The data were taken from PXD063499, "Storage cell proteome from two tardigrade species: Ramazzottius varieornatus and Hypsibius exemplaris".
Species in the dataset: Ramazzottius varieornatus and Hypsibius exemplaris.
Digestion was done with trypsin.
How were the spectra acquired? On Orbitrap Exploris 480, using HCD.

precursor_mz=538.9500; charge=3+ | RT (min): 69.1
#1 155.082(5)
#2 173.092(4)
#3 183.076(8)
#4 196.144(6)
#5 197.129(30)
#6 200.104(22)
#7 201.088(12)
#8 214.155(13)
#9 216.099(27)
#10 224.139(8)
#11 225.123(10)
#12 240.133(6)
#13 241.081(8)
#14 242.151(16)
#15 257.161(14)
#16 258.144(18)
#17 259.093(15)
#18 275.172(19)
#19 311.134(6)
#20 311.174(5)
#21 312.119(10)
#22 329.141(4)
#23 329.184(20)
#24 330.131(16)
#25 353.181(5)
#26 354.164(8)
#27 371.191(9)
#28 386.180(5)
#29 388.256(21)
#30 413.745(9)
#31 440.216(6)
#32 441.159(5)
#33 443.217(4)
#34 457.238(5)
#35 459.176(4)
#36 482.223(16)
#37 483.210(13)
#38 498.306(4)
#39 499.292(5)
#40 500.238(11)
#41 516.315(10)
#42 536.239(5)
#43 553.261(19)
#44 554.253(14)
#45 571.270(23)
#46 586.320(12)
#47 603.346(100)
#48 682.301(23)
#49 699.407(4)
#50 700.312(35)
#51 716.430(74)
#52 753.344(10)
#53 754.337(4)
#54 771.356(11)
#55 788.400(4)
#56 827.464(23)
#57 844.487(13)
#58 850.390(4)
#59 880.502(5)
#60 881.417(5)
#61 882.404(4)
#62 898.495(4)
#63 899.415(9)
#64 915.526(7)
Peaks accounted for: 275.172 is y2 +QK; 388.256 is y3 +L; 516.315 is y4 +Q; 603.346 is y5 +S; 716.430 is y6 +I; 844.487 is y7 +Q; 915.526 is y8 +A; 242.151 is b2 +QL; 371.191 is b3 +E; 500.238 is b4 +E; 571.270 is b5 +A; 700.312 is b6 +E; 771.356 is b7 +A; 899.415 is b8 +Q; 257.161 is y2-H2O; 258.144 is y2-NH3; 498.306 is y4-H2O; 499.292 is y4-NH3; 586.320 is y5-NH3; 699.407 is y6-NH3; 827.464 is y7-NH3; 413.745 is y7-H2O^2; 898.495 is y8-NH3; 224.139 is b2-H2O; 225.123 is b2-NH3; 353.181 is b3-H2O; 354.164 is b3-NH3; 482.223 is b4-H2O; 483.210 is b4-NH3; 553.261 is b5-H2O; 554.253 is b5-NH3; 682.301 is b6-H2O; 753.344 is b7-H2O; 754.337 is b7-NH3; 214.155 is a2; 173.092 is EA-CO internal; 183.076 is EA-H2O internal; 200.104 is AQ internal; 201.088 is EA internal; 216.099 is SQ internal; 241.081 is EE-H2O internal; 259.093 is EE internal; 311.174 is QIS-H2O internal; 312.119 is EEA-H2O internal; 329.184 is QIS internal; 330.131 is EEA internal; 443.217 is LEEA internal; 457.238 is QISQ internal; 459.176 is EEAE internal
Possible peptides:
1) QLEEAEAQISQLQK, 0.99
Chemical formula: C68H115N19O26
Calculated monoisotopic mass: 1613.8261 Da
Error: +1.3 ppm
Cleavages seen: 11 of 13
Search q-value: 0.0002
Residues whose order the peaks leave open: Q1-L2, Q13-K14